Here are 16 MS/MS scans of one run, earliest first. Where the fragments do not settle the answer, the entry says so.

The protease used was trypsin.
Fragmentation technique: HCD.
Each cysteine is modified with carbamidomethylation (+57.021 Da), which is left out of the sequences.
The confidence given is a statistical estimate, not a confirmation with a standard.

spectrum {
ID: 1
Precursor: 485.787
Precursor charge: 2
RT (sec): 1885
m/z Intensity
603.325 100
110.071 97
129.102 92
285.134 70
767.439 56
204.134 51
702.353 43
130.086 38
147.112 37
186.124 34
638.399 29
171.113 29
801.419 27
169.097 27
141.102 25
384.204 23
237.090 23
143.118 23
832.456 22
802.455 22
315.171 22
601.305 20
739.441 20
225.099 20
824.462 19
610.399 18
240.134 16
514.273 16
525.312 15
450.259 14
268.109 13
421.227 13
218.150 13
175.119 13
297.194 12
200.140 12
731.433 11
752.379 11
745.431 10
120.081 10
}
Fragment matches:
- 147.112: y1
- 204.134: y2
- 525.312: b5
- 638.399: b6
- 767.439: b7
- 824.462: b8
- 129.102: y1-H2O
- 130.086: y1-NH3
- 186.124: y2-H2O
- 610.399: a6
- 739.441: a7
ID: TGRPLIEGK, 99%
Share of listed intensity explained: 35%

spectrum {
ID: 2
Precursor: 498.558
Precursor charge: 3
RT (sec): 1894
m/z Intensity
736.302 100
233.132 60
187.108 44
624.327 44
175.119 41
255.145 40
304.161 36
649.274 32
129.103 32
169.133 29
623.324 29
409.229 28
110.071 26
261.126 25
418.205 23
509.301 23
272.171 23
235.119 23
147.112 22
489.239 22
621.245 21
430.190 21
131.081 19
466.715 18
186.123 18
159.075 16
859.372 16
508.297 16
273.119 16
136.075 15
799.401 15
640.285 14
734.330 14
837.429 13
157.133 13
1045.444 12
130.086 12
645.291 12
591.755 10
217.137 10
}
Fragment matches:
- 175.119: y1
- 304.161: y2
- 621.245: y5
- 734.330: y6
- 1045.444: y9
- 591.755: y10(2+)
- 640.285: y11(2+)
- 187.108: a2
- 110.071: imm. H
ID: DVPHSSHISDDER, 99%
Share of listed intensity explained: 22%

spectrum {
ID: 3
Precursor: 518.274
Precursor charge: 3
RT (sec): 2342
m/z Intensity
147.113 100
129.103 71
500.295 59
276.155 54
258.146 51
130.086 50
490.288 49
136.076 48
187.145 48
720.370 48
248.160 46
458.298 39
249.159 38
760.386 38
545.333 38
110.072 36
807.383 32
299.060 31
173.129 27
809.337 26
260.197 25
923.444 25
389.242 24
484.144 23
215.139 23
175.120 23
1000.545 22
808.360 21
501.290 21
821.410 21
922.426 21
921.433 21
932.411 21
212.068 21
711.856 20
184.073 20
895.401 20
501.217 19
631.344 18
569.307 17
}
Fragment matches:
- 147.113: y1
- 248.160: y2
- 458.298: y4
- 545.333: y5
- 1000.545: y9
- 569.307: y10(2+)
- 720.370: y13(2+)
- 895.401: b8
- 129.103: y1-H2O
- 130.086: y1-NH3
- 711.856: y13-NH3(2+)
- 173.129: a2
- 110.072: imm. H
ID: ISNTHNNNISPITK, 99%
Share of listed intensity explained: 39%

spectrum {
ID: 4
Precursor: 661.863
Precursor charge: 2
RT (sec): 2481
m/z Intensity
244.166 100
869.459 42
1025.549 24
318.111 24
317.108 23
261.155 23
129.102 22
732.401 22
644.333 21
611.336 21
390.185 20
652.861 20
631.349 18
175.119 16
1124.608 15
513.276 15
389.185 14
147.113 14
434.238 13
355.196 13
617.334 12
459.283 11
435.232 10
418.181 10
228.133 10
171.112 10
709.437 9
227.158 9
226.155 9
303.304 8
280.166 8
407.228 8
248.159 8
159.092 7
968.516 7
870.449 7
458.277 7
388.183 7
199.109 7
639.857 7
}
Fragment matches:
- 175.119: y1
- 631.349: y6
- 732.401: y7
- 869.459: y8
- 435.232: y8(2+)
- 968.516: y9
- 1025.549: y10
- 513.276: y10(2+)
- 1124.608: y11
- 611.336: y12(2+)
- 199.109: b2
- 355.196: b4
- 280.166: b3-H2O
- 171.112: a2
- 652.861: parent-H2O(2+)
ID: TPVGVHTGSALQR, 99%
Share of listed intensity explained: 38%

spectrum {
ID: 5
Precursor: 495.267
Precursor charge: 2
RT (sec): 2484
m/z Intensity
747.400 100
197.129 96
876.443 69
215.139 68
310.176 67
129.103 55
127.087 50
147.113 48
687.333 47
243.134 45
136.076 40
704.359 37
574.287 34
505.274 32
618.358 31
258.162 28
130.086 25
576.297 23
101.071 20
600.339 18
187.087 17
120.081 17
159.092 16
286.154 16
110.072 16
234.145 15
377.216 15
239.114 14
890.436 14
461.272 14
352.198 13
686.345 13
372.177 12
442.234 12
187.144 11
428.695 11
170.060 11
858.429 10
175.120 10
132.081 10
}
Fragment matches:
- 175.120: y1
- 377.216: y3
- 505.274: y4
- 618.358: y5
- 747.400: y6
- 876.443: y7
- 243.134: b2
- 372.177: b3
- 858.429: y7-H2O
- 215.139: a2
- 101.071: imm. Q
ID: IEEIQTTR, 99%
Share of listed intensity explained: 34%

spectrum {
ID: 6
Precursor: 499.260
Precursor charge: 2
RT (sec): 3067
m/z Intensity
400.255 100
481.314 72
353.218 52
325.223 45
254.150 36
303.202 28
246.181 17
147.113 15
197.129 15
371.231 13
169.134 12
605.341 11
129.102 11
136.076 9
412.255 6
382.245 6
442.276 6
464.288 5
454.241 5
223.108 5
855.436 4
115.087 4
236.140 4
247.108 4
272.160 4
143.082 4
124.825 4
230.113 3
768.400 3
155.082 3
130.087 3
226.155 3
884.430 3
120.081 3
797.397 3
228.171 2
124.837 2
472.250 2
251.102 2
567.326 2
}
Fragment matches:
- 147.113: y1
- 797.397: y7
- 884.430: y8
- 272.160: b3
- 129.102: y1-H2O
- 130.087: y1-NH3
- 254.150: b3-H2O
- 136.076: imm. Y
ID: LSAYLESSK, 90%
Share of listed intensity explained: 16%

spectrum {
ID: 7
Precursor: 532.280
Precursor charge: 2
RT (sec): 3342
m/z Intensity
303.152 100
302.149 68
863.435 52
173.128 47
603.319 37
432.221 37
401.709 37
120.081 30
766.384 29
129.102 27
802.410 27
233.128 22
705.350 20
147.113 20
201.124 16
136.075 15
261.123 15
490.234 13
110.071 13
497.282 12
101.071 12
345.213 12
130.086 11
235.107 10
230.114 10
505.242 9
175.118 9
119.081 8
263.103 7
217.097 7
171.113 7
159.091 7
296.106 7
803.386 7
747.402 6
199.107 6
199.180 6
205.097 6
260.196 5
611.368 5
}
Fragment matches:
- 175.118: y1
- 490.234: y4
- 603.319: y5
- 766.384: y6
- 863.435: y7
- 432.221: y7(2+)
- 201.124: b2
- 173.128: a2
- 136.075: imm. Y
ID: TVPYLNSNR, 99%
Share of listed intensity explained: 32%

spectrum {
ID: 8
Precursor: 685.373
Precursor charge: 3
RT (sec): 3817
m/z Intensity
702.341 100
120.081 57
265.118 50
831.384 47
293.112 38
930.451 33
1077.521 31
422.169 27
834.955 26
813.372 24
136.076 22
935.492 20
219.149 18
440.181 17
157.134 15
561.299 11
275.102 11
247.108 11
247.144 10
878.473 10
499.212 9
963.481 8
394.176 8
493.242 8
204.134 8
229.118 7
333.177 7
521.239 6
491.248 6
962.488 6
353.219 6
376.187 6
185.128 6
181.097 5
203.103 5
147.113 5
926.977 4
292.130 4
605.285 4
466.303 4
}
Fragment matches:
- 561.299: y5
- 834.955: y16(2+)
- 878.473: y17(2+)
- 935.492: y18(2+)
- 185.128: b2
- 926.977: y18-NH3(2+)
- 157.134: a2
ID: AINSPIIRPSSSNGVPTTSR, 60% or none of these, 40%

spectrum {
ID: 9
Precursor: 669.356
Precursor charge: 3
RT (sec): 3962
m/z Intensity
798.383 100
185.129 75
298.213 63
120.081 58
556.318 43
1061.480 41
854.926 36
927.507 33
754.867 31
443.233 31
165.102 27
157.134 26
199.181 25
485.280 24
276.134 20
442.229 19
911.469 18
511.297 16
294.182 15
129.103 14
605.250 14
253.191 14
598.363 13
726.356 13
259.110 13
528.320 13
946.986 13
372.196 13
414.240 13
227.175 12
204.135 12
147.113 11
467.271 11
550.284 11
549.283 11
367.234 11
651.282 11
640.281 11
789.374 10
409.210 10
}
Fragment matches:
- 147.113: y1
- 204.135: y2
- 927.507: y9
- 726.356: y15(2+)
- 754.867: y16(2+)
- 798.383: y17(2+)
- 854.926: y18(2+)
- 911.469: y19(2+)
- 946.986: y20(2+)
- 185.129: b2
- 298.213: b3
- 129.103: y1-H2O
- 789.374: y17-H2O(2+)
- 157.134: a2
- 199.181: internal LI-CO
- 227.175: internal LI
- 276.134: internal AGF
- 120.081: imm. F
ID: IALISGGGSGHEPTHAGFIGK, 90%
Share of listed intensity explained: 60%

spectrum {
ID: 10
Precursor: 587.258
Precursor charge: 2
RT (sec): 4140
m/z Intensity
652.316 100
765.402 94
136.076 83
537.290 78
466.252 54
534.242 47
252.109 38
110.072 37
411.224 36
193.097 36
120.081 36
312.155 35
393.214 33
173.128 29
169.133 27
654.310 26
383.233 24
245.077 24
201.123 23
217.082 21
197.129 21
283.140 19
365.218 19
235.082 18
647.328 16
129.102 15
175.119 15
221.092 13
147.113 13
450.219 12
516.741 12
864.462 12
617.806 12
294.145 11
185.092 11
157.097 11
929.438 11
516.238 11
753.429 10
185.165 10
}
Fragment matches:
- 147.113: y1
- 450.219: y4
- 654.310: y6
- 929.438: y8
- 245.077: b2
- 129.102: y1-H2O
- 217.082: a2
- 120.081: imm. F
ID: DEFQGFSTDK, 90%
Share of listed intensity explained: 14%

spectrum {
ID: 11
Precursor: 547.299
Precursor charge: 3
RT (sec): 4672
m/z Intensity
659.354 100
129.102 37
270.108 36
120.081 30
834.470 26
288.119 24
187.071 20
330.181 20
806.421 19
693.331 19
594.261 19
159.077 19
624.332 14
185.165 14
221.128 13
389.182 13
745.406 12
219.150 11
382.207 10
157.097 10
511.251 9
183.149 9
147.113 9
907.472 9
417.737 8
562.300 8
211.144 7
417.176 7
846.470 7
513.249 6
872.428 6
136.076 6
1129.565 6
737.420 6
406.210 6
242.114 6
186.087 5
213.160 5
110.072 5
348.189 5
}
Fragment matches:
- 147.113: y1
- 348.189: y3
- 511.251: y4
- 624.332: y5
- 737.420: y6
- 834.470: y7
- 417.737: y7(2+)
- 594.261: b5
- 693.331: b6
- 806.421: b7
- 129.102: y1-H2O
- 330.181: y3-H2O
- 110.072: imm. H
- 136.076: imm. Y
ID: VNHDQVLPILYNSK, 99%
Share of listed intensity explained: 34%

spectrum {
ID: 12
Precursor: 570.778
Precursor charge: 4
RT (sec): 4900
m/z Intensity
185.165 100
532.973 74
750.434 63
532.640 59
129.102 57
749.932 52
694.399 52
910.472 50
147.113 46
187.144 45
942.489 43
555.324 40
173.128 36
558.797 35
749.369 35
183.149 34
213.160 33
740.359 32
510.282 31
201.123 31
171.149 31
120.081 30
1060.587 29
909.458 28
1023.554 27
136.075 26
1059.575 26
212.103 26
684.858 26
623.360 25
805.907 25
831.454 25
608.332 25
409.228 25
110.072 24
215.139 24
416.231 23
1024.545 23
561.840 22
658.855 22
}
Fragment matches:
- 409.228: y3
- 510.282: y4
- 623.360: y5
- 694.399: y6
- 831.454: y7
- 416.231: y7(2+)
- 1059.575: y9
- 558.797: y10(2+)
- 608.332: y11(2+)
- 658.855: y12(2+)
- 110.072: imm. H
- 1060.587: y9+i
ID: GGVECTVTCTVGDLHAITPHR, 90%
Share of listed intensity explained: 24%

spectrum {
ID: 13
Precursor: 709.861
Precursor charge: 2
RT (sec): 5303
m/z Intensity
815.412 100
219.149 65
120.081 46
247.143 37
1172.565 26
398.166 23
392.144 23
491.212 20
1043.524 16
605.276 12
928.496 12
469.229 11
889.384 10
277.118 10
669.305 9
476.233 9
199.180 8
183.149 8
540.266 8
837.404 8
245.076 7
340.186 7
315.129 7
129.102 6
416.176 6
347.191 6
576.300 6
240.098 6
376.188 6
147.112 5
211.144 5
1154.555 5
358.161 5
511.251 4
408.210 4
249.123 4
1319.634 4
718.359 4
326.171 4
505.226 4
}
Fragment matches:
- 147.112: y1
- 347.191: y3
- 476.233: y4
- 605.276: y5
- 718.359: y6
- 815.412: y7
- 408.210: y7(2+)
- 928.496: y8
- 1043.524: y9
- 1172.565: y10
- 1319.634: y11
- 247.143: b2
- 376.188: b3
- 491.212: b4
- 129.102: y1-H2O
- 1154.555: y10-H2O
- 219.149: a2
- 183.149: internal IP-CO
- 211.144: internal IP
- 245.076: internal ED
- 249.123: internal FE-CO
- 277.118: internal FE
- 326.171: internal DIP
- 340.186: internal PIE
- 358.161: internal EDI
- 392.144: internal FED
- 469.229: internal PIEE
- 505.226: internal FEDI
- 540.266: internal PIEEA
- 669.305: internal PIEEAE
- 120.081: imm. F
ID: VFEDIPIEEAEK, 99%
Share of listed intensity explained: 86%

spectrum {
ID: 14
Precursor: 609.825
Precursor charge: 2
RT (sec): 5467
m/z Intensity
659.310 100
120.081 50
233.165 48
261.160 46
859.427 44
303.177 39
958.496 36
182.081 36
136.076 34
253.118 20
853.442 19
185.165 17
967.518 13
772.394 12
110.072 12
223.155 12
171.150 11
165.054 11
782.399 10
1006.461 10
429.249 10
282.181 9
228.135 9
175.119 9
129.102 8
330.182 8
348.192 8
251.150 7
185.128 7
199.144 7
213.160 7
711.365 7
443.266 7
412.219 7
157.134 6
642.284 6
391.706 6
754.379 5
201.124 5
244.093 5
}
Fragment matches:
- 175.119: y1
- 303.177: y2
- 659.310: y6
- 772.394: y7
- 859.427: y8
- 958.496: y9
- 261.160: b2
- 642.284: y6-NH3
- 754.379: y7-H2O
- 429.249: b4-H2O
- 233.165: a2
- 185.165: internal LV-CO
- 201.124: internal SL
- 213.160: internal LV
- 244.093: internal DQ
- 120.081: imm. F
ID: FLVSLPGSDQR, 99%
Share of listed intensity explained: 61%

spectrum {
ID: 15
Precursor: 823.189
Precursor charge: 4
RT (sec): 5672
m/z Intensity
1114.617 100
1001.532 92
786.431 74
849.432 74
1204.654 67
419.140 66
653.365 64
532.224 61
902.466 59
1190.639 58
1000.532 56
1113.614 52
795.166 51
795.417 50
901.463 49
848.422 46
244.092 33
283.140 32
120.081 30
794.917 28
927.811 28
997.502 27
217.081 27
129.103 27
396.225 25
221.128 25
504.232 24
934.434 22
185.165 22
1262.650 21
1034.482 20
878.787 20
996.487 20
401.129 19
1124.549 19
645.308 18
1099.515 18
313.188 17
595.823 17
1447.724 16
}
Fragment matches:
- 653.365: y6
- 1124.549: y10
- 878.787: y25(3+)
- 927.811: y26(3+)
- 794.917: y30(4+)
- 396.225: b4
- 901.463: b9
- 129.103: y1-H2O
- 313.188: y3-H2O
- 221.128: y4-H2O(2+)
- 120.081: imm. F
- 795.166: y30(4+)+i
- 795.417: y30(4+)+2i
ID: IPGQLFSGTLGLLRPSQQANSDNNKPPQSPK, 60% or none of these, 40%

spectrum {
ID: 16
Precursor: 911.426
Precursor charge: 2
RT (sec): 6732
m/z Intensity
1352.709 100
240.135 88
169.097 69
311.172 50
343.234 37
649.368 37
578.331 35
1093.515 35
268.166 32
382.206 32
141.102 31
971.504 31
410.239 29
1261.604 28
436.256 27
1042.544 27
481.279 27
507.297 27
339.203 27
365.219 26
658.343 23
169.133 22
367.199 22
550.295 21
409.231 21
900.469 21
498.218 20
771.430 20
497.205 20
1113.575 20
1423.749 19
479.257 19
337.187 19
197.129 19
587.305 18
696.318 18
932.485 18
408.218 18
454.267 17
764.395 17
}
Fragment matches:
- 1093.515: y8
ID: SETPSQVDCFYTLFK, 60% or none of these, 40%